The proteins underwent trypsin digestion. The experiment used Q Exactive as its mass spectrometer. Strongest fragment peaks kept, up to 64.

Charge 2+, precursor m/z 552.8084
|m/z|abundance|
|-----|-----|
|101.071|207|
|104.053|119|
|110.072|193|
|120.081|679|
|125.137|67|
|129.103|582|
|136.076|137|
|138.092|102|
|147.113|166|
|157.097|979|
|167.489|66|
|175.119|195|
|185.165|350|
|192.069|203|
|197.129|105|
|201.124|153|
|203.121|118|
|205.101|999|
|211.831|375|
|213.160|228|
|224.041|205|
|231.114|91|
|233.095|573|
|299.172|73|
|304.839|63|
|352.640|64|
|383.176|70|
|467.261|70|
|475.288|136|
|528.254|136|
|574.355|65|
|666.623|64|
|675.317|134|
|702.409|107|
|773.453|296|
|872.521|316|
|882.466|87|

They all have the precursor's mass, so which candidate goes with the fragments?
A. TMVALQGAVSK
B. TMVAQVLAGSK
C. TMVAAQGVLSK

Answer: B (TMVAQVLAGSK).

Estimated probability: 99%
Identified fragments:
101.071	Imm-Q
104.053	Imm-M
129.103	y1-H2O
147.113	y1
205.101	a2
233.095	b2
299.172	internal VAQ
475.288	y5
574.355	y6
702.409	y7
773.453	y8
872.521	y9